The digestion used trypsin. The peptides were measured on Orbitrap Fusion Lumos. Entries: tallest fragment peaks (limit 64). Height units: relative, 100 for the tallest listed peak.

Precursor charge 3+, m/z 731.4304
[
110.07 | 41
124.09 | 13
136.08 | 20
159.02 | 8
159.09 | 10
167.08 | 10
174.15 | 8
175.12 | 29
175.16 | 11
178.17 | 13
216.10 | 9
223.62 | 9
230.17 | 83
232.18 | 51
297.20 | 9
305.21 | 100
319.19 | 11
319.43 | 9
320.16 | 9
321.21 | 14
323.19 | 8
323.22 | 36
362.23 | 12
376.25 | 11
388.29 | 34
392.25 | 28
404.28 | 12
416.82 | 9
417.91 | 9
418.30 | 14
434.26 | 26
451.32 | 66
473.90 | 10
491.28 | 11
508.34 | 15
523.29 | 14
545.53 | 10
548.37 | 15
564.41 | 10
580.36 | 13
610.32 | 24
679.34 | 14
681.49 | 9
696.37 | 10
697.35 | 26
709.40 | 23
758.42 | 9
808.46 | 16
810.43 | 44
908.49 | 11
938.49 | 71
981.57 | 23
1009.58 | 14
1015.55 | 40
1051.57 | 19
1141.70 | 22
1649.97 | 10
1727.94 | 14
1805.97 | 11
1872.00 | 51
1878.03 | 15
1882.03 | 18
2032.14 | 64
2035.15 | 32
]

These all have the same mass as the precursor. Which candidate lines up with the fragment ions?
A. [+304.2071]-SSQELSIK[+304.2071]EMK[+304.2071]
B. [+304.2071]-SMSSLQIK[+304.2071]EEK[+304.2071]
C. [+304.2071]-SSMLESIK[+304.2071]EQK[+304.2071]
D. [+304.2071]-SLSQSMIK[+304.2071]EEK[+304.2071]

Answer: B

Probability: 99%
Ion assignments: 305.21: whole tag | 392.25: b1 | 451.32: y1 | 523.29: b2 | 580.36: y2 | 610.32: b3 | 679.34: b4-H2O | 697.35: b4 | 709.40: y3 | 810.43: b5 | 938.49: b6 | 1051.57: b7 | 1141.70: y4